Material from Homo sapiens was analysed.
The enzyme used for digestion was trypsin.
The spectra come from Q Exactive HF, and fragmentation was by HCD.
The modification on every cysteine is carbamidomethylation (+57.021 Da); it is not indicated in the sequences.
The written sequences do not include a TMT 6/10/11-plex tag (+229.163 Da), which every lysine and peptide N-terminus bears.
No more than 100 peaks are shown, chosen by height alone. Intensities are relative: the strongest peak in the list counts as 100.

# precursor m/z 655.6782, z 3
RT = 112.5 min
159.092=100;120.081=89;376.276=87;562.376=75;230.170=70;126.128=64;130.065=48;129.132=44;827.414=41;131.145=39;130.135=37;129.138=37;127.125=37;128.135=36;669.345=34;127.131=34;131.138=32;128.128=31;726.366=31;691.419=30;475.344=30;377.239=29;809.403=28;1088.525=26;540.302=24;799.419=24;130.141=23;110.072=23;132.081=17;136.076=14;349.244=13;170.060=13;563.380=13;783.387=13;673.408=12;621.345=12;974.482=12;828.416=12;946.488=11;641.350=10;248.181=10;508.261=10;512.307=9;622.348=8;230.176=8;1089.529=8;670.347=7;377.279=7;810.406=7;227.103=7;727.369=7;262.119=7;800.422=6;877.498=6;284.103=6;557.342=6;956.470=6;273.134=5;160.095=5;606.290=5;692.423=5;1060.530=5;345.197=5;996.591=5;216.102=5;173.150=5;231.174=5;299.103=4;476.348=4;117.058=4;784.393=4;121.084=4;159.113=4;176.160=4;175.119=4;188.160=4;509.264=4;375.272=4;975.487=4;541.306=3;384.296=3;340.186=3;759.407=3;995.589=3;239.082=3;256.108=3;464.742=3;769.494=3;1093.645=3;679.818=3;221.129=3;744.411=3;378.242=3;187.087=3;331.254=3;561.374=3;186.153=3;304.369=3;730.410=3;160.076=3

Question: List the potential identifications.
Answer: FYEGTFNWESVK
Estimated confidence: confident, 99%

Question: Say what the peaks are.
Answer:
ion	m/z
Imm-F	120.081
Imm-F 13C	121.084
tag reporter	126.128
tag reporter	127.125
tag reporter	127.131
tag reporter	128.128
tag reporter	128.135
tag reporter	129.132
tag reporter	129.138
tag reporter	130.135
tag reporter	130.141
tag reporter	131.138
tag reporter	131.145
Imm-Y	136.076
Imm-W	159.092
Imm-W 13C	160.095
tag ion	230.170
tag ion 13C	231.174
int(FN)	262.119
a1	349.244
y1	376.276
b1	377.239
y1 13C	377.279
b1 13C	378.242
y2	475.344
y2 13C	476.348
a2	512.307
b2	540.302
b2 13C	541.306
y3	562.376
y3 13C	563.380
a3	641.350
b3	669.345
b3 13C	670.347
y4-H2O	673.408
y4	691.419
y4 13C	692.423
b4	726.366
b4 13C	727.369
a5	799.419
a5 13C	800.422
b5-H2O	809.403
b5-H2O 13C	810.406
b5	827.414
b5 13C	828.416
y5	877.498
a6	946.488
b6-H2O	956.470
b6	974.482
b6 13C	975.487
a7	1060.530
b7	1088.525
b7 13C	1089.529

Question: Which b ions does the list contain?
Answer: b1, b2, b3, b4, b5, b6 and b7.

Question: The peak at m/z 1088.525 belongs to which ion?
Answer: The identity of the m/z 1088.525 peak is b7: the first 7 residues (FYEGTFN), charge 1+.

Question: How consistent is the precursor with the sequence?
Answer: Compared with the calculated m/z (655.6768), the error amounts to +2.1 ppm.

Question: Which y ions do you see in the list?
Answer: y1, y2, y3, y4 and y5.